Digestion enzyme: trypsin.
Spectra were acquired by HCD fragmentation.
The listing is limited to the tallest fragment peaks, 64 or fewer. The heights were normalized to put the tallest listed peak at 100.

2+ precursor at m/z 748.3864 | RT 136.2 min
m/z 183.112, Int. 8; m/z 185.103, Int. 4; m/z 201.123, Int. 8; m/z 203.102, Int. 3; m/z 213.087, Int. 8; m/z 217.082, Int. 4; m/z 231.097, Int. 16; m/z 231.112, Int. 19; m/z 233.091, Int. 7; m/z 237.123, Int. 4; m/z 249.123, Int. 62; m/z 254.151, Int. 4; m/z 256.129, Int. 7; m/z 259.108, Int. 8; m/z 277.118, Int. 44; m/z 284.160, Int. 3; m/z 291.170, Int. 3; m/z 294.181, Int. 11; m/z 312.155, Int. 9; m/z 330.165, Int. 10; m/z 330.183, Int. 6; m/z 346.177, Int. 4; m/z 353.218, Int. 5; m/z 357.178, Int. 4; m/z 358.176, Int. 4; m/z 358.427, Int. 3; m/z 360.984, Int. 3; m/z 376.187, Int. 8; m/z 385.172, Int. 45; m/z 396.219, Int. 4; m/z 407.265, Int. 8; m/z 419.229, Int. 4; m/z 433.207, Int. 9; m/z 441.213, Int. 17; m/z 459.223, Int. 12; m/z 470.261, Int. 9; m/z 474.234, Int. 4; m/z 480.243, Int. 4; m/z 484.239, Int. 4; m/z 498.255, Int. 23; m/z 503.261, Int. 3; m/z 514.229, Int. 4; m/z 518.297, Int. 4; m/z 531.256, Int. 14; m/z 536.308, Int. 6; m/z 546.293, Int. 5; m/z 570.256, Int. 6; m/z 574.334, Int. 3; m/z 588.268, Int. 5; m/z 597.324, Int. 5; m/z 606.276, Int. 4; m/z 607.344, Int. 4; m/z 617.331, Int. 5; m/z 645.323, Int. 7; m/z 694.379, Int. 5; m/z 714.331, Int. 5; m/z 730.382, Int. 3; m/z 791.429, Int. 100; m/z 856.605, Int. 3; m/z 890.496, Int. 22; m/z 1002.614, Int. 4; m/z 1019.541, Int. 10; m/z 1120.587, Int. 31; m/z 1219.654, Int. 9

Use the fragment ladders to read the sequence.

The precursor at m/z 748.3864 with charge 2+ has a neutral mass of 1494.758 Da.

y ions in order from the C-terminus, measured from water plus a proton (19.018):
y2 294.181: +275.163 = a gap that could be F + K
y3 407.265: +113.084 = L/I
y4 536.308: +129.043 = E
y5 607.344: +71.036 = A
y6 694.379: +87.035 = S
y7 791.429: +97.050 = P
y8 890.496: +99.067 = V
y9 1019.541: +129.045 = E
y10 1120.587: +101.046 = T
y11 1219.654: +99.067 = V
The gap from the last y ion to the whole peptide (MH+) is 276.11, which corresponds to a gap that could be E + F

Reading from the N-terminal end, the b series starts at a proton (1.007):
b2 277.118: +276.111 = a gap that could be E + F
b3 376.187: +99.069 = V
b5 606.276: +230.089 = a gap that could be E + T, or M + V

So far the sequence reads (276.111 Da)VTEVPSAEL(275.163 Da), with masses in place of the unread parts. L is written for L/I.

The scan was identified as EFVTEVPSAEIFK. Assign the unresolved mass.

276.111: EF, 276.111 by calculation
275.163: FK, 275.163 by calculation
Total: 1494.761 Da calculated, 1494.758 Da from the precursor.

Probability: 99%
Identified fragments: internal VT-H2O at 183.11; internal VT at 201.12; internal TE-CO at 203.10; internal TE-H2O at 213.09; internal TE at 231.10; a2 at 249.12; internal PSA at 256.13; b2-H2O at 259.11; b2 at 277.12; internal VPS at 284.16; y2 at 294.18; internal VTE-H2O at 312.16; internal VTE at 330.17; b3-H2O at 358.18; b3 at 376.19; internal PSAE at 385.17; y7++ at 396.22; y3 at 407.27; b4-H2O at 459.22; internal PSAEI at 498.26; y4-H2O at 518.30; y4 at 536.31; b5-H2O at 588.27; b5 at 606.28; y5 at 607.34; internal PSAEIF at 645.32; y6 at 694.38; y7 at 791.43; y8 at 890.50; y9 at 1019.54; y10 at 1120.59; y11 at 1219.65